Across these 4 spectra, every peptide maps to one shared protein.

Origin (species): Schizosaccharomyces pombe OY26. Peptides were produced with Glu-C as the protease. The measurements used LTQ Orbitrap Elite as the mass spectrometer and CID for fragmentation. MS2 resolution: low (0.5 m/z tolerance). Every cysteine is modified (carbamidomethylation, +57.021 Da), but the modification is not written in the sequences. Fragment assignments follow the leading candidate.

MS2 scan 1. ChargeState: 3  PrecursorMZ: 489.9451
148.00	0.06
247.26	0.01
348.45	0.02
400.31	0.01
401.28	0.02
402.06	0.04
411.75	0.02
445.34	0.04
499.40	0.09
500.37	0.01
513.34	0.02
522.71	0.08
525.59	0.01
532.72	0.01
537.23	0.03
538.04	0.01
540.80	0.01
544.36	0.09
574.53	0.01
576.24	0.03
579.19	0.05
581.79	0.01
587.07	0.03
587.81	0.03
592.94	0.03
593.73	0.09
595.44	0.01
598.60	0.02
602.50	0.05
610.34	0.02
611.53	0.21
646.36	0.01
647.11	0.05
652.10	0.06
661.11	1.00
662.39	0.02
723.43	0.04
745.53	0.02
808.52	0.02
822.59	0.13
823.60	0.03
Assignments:
148.00 y1 +E
745.53 y7
513.34 b4
723.43 b6 +PI
822.59 b7 +V
611.53 b11^2
661.11 b12^2 +V
602.50 b11-H2O^2
652.10 b12-H2O^2
823.60 b7+i
Peptide call: VHFEPIVKLSAVE (firm, 99%)

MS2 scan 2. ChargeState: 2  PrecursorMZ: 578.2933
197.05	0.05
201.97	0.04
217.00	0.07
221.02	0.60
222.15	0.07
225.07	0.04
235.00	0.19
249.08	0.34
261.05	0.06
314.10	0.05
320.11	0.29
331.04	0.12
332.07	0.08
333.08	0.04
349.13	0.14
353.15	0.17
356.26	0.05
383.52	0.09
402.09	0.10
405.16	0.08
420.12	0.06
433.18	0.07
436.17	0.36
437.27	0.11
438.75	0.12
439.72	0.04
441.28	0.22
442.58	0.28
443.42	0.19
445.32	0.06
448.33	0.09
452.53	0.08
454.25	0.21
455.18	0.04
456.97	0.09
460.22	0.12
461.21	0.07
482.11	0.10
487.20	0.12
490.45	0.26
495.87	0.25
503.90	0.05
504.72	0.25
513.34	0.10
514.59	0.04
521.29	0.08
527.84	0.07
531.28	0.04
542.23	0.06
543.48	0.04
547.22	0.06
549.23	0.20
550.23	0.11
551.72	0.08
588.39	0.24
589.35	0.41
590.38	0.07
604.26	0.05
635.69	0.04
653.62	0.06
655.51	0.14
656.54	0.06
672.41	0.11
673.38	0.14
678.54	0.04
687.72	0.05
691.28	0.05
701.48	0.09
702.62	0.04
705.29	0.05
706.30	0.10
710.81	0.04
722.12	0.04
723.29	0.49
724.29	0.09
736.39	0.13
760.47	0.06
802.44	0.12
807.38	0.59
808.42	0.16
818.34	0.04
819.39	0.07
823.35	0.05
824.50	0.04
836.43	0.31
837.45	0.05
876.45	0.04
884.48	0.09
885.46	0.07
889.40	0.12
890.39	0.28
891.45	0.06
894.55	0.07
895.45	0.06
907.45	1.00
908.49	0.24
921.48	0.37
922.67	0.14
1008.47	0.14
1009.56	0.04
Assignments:
235.00 y2 +SE
349.13 y3 +N
420.12 y4 +A
723.29 y6 +RF
836.43 y7 +I
907.45 y8 +A
454.25 y8^2
249.08 b2 +TF
320.11 b3 +A
433.18 b4 +I
589.35 b5 +R
736.39 b6 +F
807.38 b7 +A
921.48 b8 +N
1008.47 b9 +S
217.00 y2-H2O
331.04 y3-H2O
402.09 y4-H2O
549.23 y5-H2O
705.29 y6-H2O
706.30 y6-NH3
818.34 y7-H2O
819.39 y7-NH3
889.40 y8-H2O
890.39 y8-NH3
221.02 a2
405.16 a4
590.38 b5+i
724.29 y6+i
808.42 b7+i
837.45 y7+i
891.45 y8-NH3+i
908.49 y8+i
922.67 b8+i
1009.56 b9+i
Peptide call: TFAIRFANSE (firm, 99%)

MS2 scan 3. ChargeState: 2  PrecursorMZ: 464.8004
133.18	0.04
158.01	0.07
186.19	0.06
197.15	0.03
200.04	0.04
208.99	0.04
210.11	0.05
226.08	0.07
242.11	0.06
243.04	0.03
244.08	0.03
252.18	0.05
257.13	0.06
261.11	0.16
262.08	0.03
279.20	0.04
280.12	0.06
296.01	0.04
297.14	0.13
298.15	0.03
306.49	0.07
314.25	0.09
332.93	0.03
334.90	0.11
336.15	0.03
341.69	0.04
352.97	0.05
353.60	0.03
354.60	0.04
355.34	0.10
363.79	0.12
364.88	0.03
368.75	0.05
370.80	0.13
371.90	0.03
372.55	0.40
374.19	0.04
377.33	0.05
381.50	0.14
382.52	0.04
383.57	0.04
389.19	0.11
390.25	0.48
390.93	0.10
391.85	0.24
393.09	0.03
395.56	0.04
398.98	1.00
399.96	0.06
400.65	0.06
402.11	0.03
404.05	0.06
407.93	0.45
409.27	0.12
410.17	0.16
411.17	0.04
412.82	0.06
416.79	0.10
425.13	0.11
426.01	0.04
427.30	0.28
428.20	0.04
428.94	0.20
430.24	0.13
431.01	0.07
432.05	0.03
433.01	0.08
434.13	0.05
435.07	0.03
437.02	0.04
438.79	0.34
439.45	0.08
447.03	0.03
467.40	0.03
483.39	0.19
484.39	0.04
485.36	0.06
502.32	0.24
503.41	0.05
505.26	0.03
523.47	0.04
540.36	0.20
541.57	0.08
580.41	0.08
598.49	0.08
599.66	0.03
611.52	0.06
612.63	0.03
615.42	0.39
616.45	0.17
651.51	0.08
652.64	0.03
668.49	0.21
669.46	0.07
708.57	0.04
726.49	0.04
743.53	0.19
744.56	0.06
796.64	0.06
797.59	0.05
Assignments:
261.11 y2 +KN
389.19 y3 +K
502.32 y4 +L
615.42 y5 +I
743.53 y6 +K
372.55 y6^2
407.93 y7^2 +A
186.19 b2 +NA
314.25 b3 +K
427.30 b4 +I
540.36 b5 +L
668.49 b6 +K
334.90 b6^2
398.98 b7^2 +K
485.36 y4-NH3
726.49 y6-NH3
297.14 b3-NH3
409.27 b4-H2O
410.17 b4-NH3
651.51 b6-NH3
411.17 b4-NH3+i
428.20 b4+i
503.41 y4+i
616.45 y5+i
652.64 b6-NH3+i
669.46 b6+i
744.56 y6+i
Peptide call: NAKILKKN (firm, 99%)

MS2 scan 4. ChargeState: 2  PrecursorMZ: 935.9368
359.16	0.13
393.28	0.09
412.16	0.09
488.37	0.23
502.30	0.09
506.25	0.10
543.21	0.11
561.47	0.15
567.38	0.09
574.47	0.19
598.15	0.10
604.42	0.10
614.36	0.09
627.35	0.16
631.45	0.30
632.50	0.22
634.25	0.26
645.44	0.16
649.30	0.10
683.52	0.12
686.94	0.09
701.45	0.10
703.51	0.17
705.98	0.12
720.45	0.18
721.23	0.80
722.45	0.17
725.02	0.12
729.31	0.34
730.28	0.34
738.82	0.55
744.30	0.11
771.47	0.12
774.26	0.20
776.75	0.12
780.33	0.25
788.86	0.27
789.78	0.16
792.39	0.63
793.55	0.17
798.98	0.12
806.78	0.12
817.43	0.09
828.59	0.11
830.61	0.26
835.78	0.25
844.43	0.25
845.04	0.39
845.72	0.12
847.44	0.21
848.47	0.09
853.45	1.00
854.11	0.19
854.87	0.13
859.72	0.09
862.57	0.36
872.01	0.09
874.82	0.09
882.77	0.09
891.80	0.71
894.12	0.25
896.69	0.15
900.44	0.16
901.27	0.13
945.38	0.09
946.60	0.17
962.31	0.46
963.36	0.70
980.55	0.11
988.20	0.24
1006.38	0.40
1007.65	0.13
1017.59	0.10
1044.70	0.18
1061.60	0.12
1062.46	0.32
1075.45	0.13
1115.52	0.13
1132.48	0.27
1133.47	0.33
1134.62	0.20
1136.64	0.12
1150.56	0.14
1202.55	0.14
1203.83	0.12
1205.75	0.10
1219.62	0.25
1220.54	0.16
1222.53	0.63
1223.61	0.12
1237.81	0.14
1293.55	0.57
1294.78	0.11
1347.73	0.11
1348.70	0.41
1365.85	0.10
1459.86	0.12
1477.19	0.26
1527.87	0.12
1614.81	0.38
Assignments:
506.25 y4
634.25 y5 +K
721.23 y6 +S
792.39 y7 +A
1006.38 y9 +DV
1222.53 y11 +SE
1293.55 y12 +A
1614.81 y15 +SSF
872.01 y16^2 +K
649.30 b6
980.55 b9 +SED
1150.56 b11 +VA
862.57 b16^2
847.44 b8-H2O
962.31 b9-H2O
963.36 b9-NH3
1062.46 b10-NH3
1132.48 b11-H2O
1133.47 b11-NH3
1219.62 b12-H2O
1347.73 b13-H2O
793.55 y7+i
848.47 b8-H2O+i
1134.62 b11-NH3+i
1223.61 y11+i
Peptide call: QKSSFASEDVASKQTEE (firm, 99%)

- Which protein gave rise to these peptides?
  Ran-specific GTPase-activating protein 1 (sbp1, Q09717).

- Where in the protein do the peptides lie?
  QKSSFASEDVASKQTEE (17-33), VHFEPIVKLSAVE (73-85), TFAIRFANSE (183-192), NAKILKKN (208-215).

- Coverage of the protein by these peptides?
  Sequence coverage is 22% (48 of 215 residues).